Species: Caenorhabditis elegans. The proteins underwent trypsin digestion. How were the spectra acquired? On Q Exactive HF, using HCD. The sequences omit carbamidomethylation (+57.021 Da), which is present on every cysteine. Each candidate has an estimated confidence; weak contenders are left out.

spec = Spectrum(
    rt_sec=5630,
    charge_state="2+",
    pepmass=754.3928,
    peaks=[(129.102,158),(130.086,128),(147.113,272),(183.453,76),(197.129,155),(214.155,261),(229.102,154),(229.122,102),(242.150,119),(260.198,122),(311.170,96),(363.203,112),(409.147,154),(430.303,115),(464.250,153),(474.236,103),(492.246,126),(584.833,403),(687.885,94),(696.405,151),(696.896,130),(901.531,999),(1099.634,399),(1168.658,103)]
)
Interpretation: QLS(+79.97)PTPTTTAGLLK
Match confidence: 90%
PTMs: phosphorylation on S3
Mass error: +1.0 ppm
Matched intensity: 71%
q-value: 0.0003
From protein: Integrase zinc-binding domain-containing protein (CELE_K04G7.1, Q21234)
Position in protein: 394-407
Precursor neutral mass: 1506.771 Da
Residues the ladder does not order: Q1-L2, P4-T5, P6-A10, G11-L12
Labelled peaks: 129.102 -> y1-H2O, 130.086 -> y1-NH3, 147.113 -> y1, 214.155 -> a2, 242.150 -> b2, 260.198 -> y2, 311.170 -> b3-H3PO4, 409.147 -> b3, 430.303 -> y4, 584.833 -> y12-H3PO4++, 901.531 -> y9, 1099.634 -> y11, 1168.658 -> y12-H3PO4